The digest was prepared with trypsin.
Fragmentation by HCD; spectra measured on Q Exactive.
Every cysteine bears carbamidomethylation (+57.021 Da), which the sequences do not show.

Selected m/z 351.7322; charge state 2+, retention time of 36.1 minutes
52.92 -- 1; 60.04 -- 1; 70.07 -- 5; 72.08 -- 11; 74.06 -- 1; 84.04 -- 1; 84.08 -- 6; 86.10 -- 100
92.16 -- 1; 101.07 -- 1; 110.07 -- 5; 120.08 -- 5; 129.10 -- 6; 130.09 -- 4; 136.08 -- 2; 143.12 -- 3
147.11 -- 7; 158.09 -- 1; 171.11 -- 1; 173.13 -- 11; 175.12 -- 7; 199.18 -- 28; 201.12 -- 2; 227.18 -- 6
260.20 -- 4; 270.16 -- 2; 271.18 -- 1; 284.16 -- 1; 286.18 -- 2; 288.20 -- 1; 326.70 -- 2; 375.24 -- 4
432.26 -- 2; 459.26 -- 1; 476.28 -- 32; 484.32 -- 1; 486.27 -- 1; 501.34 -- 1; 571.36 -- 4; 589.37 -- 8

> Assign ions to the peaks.
imm S 60.04 | imm V 72.08 | imm K-NH3 84.08 | imm L/I 86.10 | y1-H2O 129.10 | y1-NH3 130.09 | y1 147.11 | a2 173.13 | b2 201.12 | b6-NH3 2+ 270.16 | y6-H2O 2+ 286.18 | y6-H2O 571.36 | y6 589.37

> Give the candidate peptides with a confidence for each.
1. LSAGKVK [90%]